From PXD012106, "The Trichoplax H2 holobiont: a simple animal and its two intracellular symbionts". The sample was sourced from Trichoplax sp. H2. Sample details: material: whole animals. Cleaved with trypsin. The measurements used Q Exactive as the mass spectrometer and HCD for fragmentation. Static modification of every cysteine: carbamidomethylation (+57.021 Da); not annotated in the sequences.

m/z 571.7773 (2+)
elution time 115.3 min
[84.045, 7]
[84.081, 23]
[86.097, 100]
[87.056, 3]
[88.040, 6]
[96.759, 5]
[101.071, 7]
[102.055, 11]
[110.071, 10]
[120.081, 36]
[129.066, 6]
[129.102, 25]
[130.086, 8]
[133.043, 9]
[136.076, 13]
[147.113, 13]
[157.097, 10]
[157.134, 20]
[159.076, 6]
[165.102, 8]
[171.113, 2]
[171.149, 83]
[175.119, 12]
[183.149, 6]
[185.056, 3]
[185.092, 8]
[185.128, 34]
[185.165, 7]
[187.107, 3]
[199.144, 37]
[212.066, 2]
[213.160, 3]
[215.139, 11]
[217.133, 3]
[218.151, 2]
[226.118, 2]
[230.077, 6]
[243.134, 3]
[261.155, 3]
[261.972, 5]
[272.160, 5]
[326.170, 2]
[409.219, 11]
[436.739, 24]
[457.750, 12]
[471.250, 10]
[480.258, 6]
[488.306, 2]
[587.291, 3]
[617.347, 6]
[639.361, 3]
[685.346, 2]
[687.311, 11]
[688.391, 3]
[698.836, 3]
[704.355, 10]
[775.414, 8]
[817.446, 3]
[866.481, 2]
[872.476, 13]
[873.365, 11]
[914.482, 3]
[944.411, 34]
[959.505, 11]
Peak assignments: 84.045: immonium E-H2O; 88.040: immonium D; 102.055: immonium E; 120.081: immonium F; 136.076: immonium Y; 171.149: a2; 175.119: y1; 199.144: b2; 409.219: y3; 687.311: y5; 944.411: y8
Peptide: VVAGEYDFSR
Assignment confidence: 99%
Mods: none
Elemental formula: C51H75N13O17
Monoisotopic mass: 1141.5404 Da
Precursor mass error: -0.3 ppm
Share of listed intensity explained: 34%
Bond coverage: 4 of 9
From protein: Peptidase S1 domain-containing protein (TRIADDRAFT_63971, B3RWR7)
Residues: 109-118
Measured neutral mass: 1141.540 Da
Residues whose order the peaks leave open: A3-E5, Y6-D7, F8-S9